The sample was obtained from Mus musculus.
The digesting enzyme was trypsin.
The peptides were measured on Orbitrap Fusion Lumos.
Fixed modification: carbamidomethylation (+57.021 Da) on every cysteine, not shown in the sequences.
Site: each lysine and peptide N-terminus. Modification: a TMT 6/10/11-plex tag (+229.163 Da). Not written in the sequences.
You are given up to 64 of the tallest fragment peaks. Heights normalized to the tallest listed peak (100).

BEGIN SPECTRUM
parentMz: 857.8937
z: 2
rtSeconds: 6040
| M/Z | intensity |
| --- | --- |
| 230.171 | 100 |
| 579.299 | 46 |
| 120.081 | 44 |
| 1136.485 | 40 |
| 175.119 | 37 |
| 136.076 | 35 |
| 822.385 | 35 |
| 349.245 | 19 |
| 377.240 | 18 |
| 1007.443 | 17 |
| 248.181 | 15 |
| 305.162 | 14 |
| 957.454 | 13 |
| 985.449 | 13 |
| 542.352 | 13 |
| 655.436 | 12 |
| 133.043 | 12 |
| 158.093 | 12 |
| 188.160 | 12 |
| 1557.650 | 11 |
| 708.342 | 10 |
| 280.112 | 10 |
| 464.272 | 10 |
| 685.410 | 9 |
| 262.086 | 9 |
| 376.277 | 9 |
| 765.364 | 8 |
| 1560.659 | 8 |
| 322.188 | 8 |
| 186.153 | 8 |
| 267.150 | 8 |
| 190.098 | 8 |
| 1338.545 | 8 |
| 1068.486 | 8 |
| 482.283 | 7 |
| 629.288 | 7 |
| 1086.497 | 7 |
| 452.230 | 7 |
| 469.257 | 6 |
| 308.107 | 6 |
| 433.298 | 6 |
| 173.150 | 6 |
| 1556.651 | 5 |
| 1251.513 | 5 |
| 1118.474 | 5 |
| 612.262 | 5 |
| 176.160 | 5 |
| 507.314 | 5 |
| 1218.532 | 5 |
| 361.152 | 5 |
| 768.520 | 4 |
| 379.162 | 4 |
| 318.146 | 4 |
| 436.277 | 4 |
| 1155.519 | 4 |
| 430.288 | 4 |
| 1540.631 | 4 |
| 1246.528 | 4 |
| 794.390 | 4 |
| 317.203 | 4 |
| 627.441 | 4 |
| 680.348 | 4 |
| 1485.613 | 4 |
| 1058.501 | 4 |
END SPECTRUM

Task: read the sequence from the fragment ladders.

Precursor m/z = 857.8937, charge = 2+, neutral mass = 1713.773 Da.

With water plus a proton (19.018) as the starting point, the y ladder from the C-terminus reads:
y1 175.119: +156.101 = R
y2 322.188: +147.069 = F
y3 469.257: +147.069 = F
y4 629.288: +160.031 = C(+57.02)
y(n) 1007.443: +378.155 = a gap that this step does not resolve
y(n) 1136.485: +129.042 = E
y(n) 1251.513: +115.028 = D
y(n) 1338.545: +87.032 = S
Delta (MH+ - last y): 376.24 = F with the terminal +229.16

b series | from N-terminus | start H+ (1.007):
b1 377.240: +376.233 = F with the terminal +229.16
b2 464.272: +87.032 = S
b3 579.299: +115.027 = D
b4 708.342: +129.043 = E
b5 765.364: +57.022 = G
b6 822.385: +57.021 = G
b7 985.449: +163.064 = Y
b8 1086.497: +101.048 = T
b9 1246.528: +160.031 = C(+57.02)
From the final b ion to the full peptide (MH+, water subtracted): 450.24 = a gap that this step does not resolve

The sequence assigned to this spectrum is FSDEGGYTCFFR, and its computed mass is 1713.766 Da.

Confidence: very high
Fragment ions: y1 (175.119); y2 (322.188); y3 (469.257); y4 (629.288); y8 (1007.443); y9 (1136.485); y10 (1251.513); y11 (1338.545); b1 (377.240); b2 (464.272); b3 (579.299); b4 (708.342); b5 (765.364); b6 (822.385); b7 (985.449); b8 (1086.497); b9 (1246.528); y1-NH3 (158.093); y2-NH3 (305.162); y3-NH3 (452.230); y4-NH3 (612.262); y9-H2O (1118.474); b8-H2O (1068.486); a1 (349.245); a2 (436.277); a4 (680.348); a6 (794.390); a7 (957.454); a8 (1058.501); a9 (1218.532); internal TC (262.086); internal CF-CO (280.112); internal CF (308.107); internal GGYT (379.162); Imm-F (120.081); Imm-C(cam) (133.043); Imm-Y (136.076); whole tag (230.171)